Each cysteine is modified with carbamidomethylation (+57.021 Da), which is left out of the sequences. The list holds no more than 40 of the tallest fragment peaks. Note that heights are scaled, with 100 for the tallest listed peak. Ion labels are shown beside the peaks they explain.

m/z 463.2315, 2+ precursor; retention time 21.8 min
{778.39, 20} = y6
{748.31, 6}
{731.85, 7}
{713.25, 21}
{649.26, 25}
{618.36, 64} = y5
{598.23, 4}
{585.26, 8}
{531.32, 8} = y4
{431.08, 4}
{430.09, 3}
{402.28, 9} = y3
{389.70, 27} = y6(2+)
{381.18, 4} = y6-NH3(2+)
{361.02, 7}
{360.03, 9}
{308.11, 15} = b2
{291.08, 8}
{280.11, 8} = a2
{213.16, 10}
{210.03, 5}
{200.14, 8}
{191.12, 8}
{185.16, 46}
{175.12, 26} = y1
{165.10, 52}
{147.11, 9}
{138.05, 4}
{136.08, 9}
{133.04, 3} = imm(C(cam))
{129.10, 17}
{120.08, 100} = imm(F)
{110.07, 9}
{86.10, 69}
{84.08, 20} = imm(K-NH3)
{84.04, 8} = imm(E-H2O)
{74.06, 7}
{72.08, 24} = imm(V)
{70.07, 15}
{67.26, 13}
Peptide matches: {"FCSEVKR": 0.99}
Molecular formula: C39H64N12O12S; Calculated mass: 924.4487 Da; Precursor error: -0.3 ppm; Intensity explained: 47%; Cleavages seen: 5 of 6; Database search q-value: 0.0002; Precursor neutral mass: 924.448 Da

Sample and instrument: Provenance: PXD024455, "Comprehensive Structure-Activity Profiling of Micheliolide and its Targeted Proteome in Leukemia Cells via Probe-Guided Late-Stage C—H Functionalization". The origin of the sample is Homo sapiens. Sample details: strain: M9-ENL1; material: cell lysate; extract: neutravidin pull-down with biotinylated micheliolide probe. The proteins underwent trypsin digestion. The measurements used Q Exactive Plus as the mass spectrometer and HCD for fragmentation.